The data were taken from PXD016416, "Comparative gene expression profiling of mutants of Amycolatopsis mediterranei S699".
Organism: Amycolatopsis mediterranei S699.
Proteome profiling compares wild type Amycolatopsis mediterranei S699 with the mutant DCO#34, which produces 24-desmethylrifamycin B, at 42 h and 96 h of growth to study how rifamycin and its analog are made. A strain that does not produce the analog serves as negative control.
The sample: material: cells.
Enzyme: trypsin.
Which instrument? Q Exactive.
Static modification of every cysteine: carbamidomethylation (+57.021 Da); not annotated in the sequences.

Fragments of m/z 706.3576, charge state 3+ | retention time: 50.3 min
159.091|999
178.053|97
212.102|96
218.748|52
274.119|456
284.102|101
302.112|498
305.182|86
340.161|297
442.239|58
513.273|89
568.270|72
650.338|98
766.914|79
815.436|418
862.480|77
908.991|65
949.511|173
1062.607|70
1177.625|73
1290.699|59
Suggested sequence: DWWPNQLDLSVLHAHSAK
Estimated probability: 99%
PTMs: none; Precursor error: +0.9 ppm; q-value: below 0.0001; Protein: Catalase-peroxidase (katG, A0A9R0NXZ1); Precursor neutral mass: 2116.051 Da
Assigned peaks: 305.182: y3 +SAK; 442.239: y4 +H; 513.273: y5 +A; 650.338: y6 +H; 862.480: y8 +VL; 949.511: y9 +S; 1062.607: y10 +L; 1177.625: y11 +D; 1290.699: y12 +L; 766.914: y14^2 +NQ; 815.436: y15^2 +P; 302.112: b2 +DW; 284.102: b2-H2O; 274.119: a2; 212.102: internal-PN; 340.161: internal-PNQ; 568.270: internal-PNQLD; 159.091: W immonium